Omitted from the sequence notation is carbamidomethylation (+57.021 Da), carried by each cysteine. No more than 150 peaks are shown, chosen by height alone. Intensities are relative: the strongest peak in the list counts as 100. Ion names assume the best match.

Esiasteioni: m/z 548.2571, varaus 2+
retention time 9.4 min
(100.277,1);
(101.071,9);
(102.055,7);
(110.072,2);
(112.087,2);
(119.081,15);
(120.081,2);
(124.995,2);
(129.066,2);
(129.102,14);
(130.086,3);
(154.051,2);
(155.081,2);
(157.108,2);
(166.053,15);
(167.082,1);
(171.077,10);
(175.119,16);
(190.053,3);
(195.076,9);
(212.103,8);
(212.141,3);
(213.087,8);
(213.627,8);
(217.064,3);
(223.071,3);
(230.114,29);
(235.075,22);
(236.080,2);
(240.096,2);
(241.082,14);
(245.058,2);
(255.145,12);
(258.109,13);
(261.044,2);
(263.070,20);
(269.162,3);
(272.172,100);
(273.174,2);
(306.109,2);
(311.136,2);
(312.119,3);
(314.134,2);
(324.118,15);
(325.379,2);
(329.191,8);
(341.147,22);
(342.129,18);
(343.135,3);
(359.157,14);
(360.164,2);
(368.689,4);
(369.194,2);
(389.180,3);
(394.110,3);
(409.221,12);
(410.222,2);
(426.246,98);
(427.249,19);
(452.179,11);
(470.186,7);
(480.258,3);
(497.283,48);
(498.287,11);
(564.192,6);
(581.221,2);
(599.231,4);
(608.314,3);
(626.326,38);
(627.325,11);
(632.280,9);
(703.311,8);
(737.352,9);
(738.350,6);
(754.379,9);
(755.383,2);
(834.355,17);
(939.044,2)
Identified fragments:
175.119  y1
272.172  y2
329.191  y3
426.246  y4
497.283  y5
626.326  y6
754.379  y7
241.082  b2
342.129  b3
470.186  b4
599.231  b5
157.108  y1-H2O
255.145  y2-NH3
409.221  y4-NH3
480.258  y5-NH3
608.314  y6-H2O
737.352  y7-NH3
368.689  y7-H2O^2
223.071  b2-H2O
324.118  b3-H2O
452.179  b4-H2O
581.221  b5-H2O
213.087  a2
314.134  a3
155.081  internal PG
212.103  internal TQ-H2O
230.114  internal TQ
240.096  internal QE-H2O
258.109  internal QE
341.147  internal ETQ-H2O
359.157  internal ETQ
101.071  Imm-Q
102.055  Imm-E
112.087  Imm-R-NH3
273.174  y2 isotope
343.135  b3 isotope
360.164  internal ETQ isotope
369.194  y7-H2O^2 isotope
410.222  y4-NH3 isotope
427.249  y4 isotope
498.287  y5 isotope
627.325  y6 isotope
738.350  y7-NH3 isotope
755.383  y7 isotope
Rank 1: [Gln->pyro-Glu]-QETQEAPGPR
How sure: 99%
Molecular formula: C45H70N14O18
Calculated monoisotopic mass: 1094.4993 Da
Precursor error: +0.4 ppm
From protein: Cell growth regulator with EF hand domain protein 1 (CGREF1, Q99674)
Protein positions: 179-188
Neutral mass: 1094.500 Da

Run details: The material is from Homo sapiens. Digestion was done with trypsin. How were the ions fragmented? By HCD.